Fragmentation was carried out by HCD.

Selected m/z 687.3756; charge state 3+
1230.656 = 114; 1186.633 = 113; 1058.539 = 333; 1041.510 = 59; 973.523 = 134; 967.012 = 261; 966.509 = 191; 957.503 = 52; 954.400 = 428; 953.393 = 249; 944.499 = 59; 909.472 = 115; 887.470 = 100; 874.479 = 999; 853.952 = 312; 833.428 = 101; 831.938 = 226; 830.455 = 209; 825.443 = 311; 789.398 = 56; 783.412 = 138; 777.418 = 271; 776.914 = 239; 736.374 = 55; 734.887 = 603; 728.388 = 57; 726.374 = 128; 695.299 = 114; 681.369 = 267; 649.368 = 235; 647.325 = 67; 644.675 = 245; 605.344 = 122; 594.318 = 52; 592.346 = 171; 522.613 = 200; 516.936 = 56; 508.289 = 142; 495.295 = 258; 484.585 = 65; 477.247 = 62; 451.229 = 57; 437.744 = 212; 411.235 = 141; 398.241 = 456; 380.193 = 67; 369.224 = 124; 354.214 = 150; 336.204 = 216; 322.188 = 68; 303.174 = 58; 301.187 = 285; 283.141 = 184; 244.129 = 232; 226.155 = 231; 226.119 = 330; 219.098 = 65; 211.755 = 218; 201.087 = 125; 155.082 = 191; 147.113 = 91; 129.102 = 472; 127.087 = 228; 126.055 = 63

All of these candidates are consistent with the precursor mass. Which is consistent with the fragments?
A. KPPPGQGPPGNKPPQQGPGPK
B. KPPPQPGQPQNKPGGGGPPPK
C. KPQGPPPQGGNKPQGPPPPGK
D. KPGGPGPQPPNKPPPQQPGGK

C (KPQGPPPQGGNKPQGPPPPGK). Matched b and y ions: 10 for A, 8 for B, 29 for C and 4 for D.

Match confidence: very high, 99%
Identified fragments: 127.09 -> int(GP-CO), 129.10 -> y1-H2O, 147.11 -> y1, 155.08 -> int(GP), 226.12 -> int(PQ), 226.16 -> b2, 283.14 -> int(PQG), 301.19 -> y3, 303.17 -> b6++, 336.20 -> b3-H2O, 354.21 -> b3, 380.19 -> int(PQGP), 398.24 -> y4, 411.24 -> b4, 437.74 -> y9++, 477.25 -> int(PQGPP), 495.30 -> y5, 508.29 -> b5, 592.35 -> y6, 605.34 -> b6, 644.68 -> y20+++, 649.37 -> y7, 681.37 -> precursor-H2O+++, 726.37 -> b15-NH3++, 728.39 -> y15++, 734.89 -> b15++, 776.91 -> y16++, 777.42 -> y16++ isotope, 783.41 -> b16++, 825.44 -> y17++, 830.46 -> b8, 831.94 -> b17++, 853.95 -> y18++, 874.48 -> y9, 887.47 -> b9, 909.47 -> y19-NH3++, 944.50 -> b10, 957.50 -> b20++, 966.51 -> y20++, 967.01 -> y20++ isotope, 1041.51 -> b11-NH3, 1058.54 -> b11, 1186.63 -> b12, 1230.66 -> y13